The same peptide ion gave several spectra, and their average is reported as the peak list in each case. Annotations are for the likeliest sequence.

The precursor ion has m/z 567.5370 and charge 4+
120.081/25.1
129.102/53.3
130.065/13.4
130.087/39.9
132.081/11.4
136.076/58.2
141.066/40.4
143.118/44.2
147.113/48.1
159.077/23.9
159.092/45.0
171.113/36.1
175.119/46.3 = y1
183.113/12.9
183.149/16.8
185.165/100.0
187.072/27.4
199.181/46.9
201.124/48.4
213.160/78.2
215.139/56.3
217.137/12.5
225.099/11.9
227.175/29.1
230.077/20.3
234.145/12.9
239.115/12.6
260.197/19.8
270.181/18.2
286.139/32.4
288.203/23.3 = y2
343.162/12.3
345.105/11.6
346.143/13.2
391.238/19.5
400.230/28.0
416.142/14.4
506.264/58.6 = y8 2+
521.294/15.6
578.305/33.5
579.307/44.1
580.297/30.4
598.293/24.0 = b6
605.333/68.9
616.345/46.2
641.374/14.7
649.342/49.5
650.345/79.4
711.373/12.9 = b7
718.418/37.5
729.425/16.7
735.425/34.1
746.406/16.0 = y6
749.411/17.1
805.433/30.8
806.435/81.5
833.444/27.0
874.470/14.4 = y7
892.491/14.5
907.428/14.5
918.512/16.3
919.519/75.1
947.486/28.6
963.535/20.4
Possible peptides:
1. AGREPSLEDLTSHQTEVELR | 90%
Modified residues: none; Formula: C94H155N29O36; Calculated monoisotopic mass: 2266.1190 Da; Explained intensity: 9%; Bond coverage: 7 of 19

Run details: The sample was taken from Escherichia coli. Which fragmentation method? HCD.